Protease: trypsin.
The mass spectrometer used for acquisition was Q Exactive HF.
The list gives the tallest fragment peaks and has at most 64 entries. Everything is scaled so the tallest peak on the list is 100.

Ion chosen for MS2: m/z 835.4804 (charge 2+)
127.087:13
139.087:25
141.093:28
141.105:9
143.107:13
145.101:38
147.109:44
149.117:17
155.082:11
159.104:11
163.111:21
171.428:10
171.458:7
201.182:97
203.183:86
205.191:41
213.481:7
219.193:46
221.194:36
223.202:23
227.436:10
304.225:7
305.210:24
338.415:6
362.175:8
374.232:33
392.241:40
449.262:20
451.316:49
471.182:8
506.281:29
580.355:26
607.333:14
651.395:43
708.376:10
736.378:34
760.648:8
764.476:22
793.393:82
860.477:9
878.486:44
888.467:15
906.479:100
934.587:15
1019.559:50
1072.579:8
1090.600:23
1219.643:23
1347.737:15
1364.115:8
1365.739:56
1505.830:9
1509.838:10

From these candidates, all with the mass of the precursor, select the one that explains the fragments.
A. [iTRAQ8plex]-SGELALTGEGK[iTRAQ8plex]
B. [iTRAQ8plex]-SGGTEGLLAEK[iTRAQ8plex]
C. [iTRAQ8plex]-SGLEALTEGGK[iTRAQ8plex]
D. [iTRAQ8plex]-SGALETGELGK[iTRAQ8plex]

Result: B, [iTRAQ8plex]-SGGTEGLLAEK[iTRAQ8plex]. Compare the matched b and y ions: 4 for A, 15 for B, 4 for C and 4 for D.

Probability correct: 0.99
Annotation: 451.316 y1+ | 580.355 y2+ | 651.395 y3+ | 764.476 y4+ | 934.587 y6+ | 392.241 b1+ | 449.262 b2+ | 506.281 b3+ | 607.333 b4+ | 736.378 b5+ | 793.393 b6+ | 906.479 b7+ | 1019.559 b8+ | 1090.600 b9+ | 1219.643 b10+ | 888.467 b7-H2O+ | 1072.579 b9-H2O+ | 708.376 a5+ | 878.486 a7+ | 305.210 cleaved tag